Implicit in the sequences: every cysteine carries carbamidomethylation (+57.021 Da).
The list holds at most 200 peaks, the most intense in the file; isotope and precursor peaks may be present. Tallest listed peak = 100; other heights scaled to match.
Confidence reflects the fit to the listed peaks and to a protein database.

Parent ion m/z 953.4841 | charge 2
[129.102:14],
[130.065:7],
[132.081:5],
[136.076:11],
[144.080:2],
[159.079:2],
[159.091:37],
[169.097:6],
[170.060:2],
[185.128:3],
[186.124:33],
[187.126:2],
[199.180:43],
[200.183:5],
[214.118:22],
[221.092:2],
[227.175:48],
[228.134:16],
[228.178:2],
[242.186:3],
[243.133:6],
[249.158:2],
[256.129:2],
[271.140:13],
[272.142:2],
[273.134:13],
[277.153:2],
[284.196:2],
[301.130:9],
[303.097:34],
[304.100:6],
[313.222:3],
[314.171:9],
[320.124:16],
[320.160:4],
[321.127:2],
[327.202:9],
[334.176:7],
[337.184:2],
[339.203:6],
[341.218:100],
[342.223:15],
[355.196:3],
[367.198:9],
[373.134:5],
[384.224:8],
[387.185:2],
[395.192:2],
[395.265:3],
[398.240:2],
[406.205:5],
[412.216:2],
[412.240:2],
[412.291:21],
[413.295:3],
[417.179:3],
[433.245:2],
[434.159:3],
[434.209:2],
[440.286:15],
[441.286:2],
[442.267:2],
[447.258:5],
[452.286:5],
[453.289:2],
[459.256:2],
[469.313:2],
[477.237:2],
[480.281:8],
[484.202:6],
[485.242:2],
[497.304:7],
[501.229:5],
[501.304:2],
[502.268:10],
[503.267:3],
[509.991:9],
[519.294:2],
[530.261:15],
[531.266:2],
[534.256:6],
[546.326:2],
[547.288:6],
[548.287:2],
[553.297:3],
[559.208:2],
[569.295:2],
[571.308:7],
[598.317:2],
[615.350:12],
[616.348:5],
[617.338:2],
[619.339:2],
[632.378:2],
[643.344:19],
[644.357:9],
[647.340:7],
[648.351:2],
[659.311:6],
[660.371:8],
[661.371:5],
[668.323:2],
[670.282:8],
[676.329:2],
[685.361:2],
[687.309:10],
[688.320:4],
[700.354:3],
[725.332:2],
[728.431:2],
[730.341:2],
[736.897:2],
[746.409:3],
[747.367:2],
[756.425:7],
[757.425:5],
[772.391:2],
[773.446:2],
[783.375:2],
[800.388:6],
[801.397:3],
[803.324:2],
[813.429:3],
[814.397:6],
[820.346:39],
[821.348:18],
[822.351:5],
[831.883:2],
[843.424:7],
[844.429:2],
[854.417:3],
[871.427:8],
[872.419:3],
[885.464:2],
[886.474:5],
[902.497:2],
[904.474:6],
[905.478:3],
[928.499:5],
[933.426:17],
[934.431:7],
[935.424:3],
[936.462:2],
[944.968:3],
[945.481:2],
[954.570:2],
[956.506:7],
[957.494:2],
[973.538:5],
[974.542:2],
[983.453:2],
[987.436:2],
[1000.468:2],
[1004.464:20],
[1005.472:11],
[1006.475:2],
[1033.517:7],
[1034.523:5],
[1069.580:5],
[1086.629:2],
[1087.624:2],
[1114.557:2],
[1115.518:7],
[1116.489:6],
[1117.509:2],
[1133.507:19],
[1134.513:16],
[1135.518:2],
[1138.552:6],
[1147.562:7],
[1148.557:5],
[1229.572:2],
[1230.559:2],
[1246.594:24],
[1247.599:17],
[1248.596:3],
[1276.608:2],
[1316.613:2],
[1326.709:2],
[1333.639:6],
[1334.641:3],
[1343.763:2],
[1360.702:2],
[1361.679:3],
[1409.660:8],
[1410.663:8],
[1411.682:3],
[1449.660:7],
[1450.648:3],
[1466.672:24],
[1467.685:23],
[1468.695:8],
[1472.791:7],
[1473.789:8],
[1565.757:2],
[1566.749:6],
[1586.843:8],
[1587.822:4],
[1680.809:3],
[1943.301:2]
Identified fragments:
ion	m/z
y2	320.124
y6	820.346
y7	933.426
y8	1004.464
y9	1133.507
y10	1246.594
y11	1409.660
y12	1466.672
y13	1565.757
y13(2+)	783.375
b2	227.175
b3	341.218
b4	440.286
b5	497.304
b6	660.371
b7	773.446
b8	902.497
b9	973.538
b10	1086.629
b12	1343.763
b13	1472.791
b13(2+)	736.897
b14	1586.843
y6-NH3	803.324
y8-NH3	987.436
y9-NH3	1116.489
y10-NH3	1229.572
y12-NH3	1449.660
y12-NH3(2+)	725.332
y14-NH3(2+)	831.883
b5-NH3	480.281
b6-NH3	643.344
b7-NH3	756.425
b8-NH3	885.464
b9-NH3	956.506
b10-NH3	1069.580
a2	199.180
a3	313.222
a4	412.291
a5	469.313
a6	632.378
prec-NH3(2+)	944.968
int(AL)	185.128
int(NV-CO)	186.124
int(NV)	214.118
int(GY)	221.092
int(LN)	228.134
int(LK)	242.186
int(LE)	243.133
int(YL-CO)	249.158
int(NVG)	271.140
int(NW-CO)	273.134
int(YL)	277.153
int(NW)	301.130
int(LEA)	314.171
int(VGY)	320.160
int(LNV)	327.202
int(GYL)	334.176
int(EEN)	373.134
int(LNVG)	384.224
int(KEE)	387.185
int(VGYL)	433.245
int(EALK)	442.267
int(YLEA)	477.237
int(KEEN)	501.229
imm(Y)	136.076
imm(W)	159.091
int(NV-CO) iso1	187.126
a2 iso1	200.183
b2 iso1	228.178
int(NVG) iso1	272.142
y2 iso1	321.127
b3 iso1	342.223
a4 iso1	413.295
b4 iso1	441.286
b6 iso1	661.371
b7-NH3 iso1	757.425
y6 iso1	821.348
y6 iso2	822.351
y7 iso1	934.431
b9 iso1	974.542
y8 iso1	1005.472
y8 iso2	1006.475
b10 iso1	1087.624
y9 iso1	1134.513
y9 iso2	1135.518
y10 iso1	1247.599
y10 iso2	1248.596
y11 iso1	1410.663
y12 iso1	1467.685
y12 iso2	1468.695
b13 iso1	1473.789
Suggested sequence: LLNVGYLEALKEENWD 0.99
Elemental formula: C87H132N20O28 | Calculated mass: 1904.9520 Da | Precursor error: +0.9 ppm | Cleavages seen: 12 of 15 | Residues the ladder does not order: K11-E12, W15-D16

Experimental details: The sample was taken from Homo sapiens. Fragmentation was carried out by HCD.